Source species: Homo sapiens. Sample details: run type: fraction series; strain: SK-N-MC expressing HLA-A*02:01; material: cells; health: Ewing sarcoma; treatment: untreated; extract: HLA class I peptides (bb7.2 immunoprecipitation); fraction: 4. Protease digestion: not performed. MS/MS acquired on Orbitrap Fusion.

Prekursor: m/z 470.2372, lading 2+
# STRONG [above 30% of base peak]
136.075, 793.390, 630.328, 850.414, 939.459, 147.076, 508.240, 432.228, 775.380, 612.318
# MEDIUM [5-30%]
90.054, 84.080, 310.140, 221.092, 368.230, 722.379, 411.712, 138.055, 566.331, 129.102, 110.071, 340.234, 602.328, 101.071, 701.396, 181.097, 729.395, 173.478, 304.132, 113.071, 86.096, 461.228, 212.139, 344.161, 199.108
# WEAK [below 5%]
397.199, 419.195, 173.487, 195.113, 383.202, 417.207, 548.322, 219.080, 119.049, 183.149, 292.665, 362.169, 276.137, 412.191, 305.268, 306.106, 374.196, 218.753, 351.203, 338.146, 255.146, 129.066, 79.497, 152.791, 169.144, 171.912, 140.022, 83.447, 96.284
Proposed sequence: KM[Oxidation]GVPTYGA - almost certain, 99%
Chemical formula: C41H66N10O13S; Mass error: +7.1 ppm; Matched intensity: 83%; Bonds covered: 5 of 8; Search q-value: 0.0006
Peak labels: imm K-NH3 at 84.080, y1 at 90.054, y2-H2O at 129.066, imm Y at 136.075, y2 at 147.076, internal PT-H2O at 181.097, internal PT at 199.108, b2-CH4SO at 212.139, internal YG at 221.092, b2 at 276.137, internal M[Oxidation]GV at 304.132, y3 at 310.140, internal PTY-H2O at 344.161, internal PTY at 362.169, b4-CH4SO at 368.230, b7++ at 397.199, internal PTYG at 419.195, b4 at 432.228, prec-H2O++ at 461.228, y5 at 508.240, b6-CH4SO at 566.331, a6 at 602.328, b6-H2O at 612.318, b6 at 630.328, b7-CH4SO at 729.395, b7-H2O at 775.380, b7 at 793.390, b8 at 850.414, prec at 939.459